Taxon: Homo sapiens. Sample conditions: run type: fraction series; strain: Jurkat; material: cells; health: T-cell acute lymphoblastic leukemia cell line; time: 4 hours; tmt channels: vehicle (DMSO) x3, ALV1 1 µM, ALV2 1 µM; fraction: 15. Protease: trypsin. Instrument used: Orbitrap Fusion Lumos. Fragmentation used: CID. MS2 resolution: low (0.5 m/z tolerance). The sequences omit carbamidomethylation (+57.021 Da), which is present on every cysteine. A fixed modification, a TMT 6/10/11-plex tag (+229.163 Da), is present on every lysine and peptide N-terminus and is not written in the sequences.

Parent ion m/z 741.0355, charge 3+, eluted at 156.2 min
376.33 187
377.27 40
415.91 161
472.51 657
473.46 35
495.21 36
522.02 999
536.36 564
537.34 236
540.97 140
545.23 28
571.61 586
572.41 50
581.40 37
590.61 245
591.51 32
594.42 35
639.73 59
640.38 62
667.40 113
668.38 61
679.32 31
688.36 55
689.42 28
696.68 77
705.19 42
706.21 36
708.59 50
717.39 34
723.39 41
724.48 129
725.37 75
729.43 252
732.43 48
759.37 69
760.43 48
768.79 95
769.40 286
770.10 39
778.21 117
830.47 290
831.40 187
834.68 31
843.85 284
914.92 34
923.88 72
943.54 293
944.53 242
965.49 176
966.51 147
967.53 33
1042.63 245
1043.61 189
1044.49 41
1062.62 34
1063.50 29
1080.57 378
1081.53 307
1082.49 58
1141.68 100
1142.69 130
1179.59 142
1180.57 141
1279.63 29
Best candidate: DDDIAALVVDN[-17.0265]GSGMCK
Est. probability: 70%
Not ruled out: anything else (30%)
Observed mass: 2220.085 Da
Annotation:
522.02: b8++
472.51: b7++
571.61: b9++
536.36: y2+
1080.57: y8+
1081.53: y8+ 13C
943.54: b7+
830.47: b6+
843.85: b15++
590.61: y9++
1042.63: b8+
537.34: y2+ 13C
1043.61: b8+ 13C
831.40: b6+ 13C
376.33: y1+
965.49: y7+
415.91: b6++
1179.59: y9+
540.97: y8++
724.48: y4+
778.21: b14++
667.40: y3+
1141.68: b9+
725.37: y4+ 13C
759.37: b5+
688.36: b4+
377.27: y1+ 13C
689.42: b4+ 13C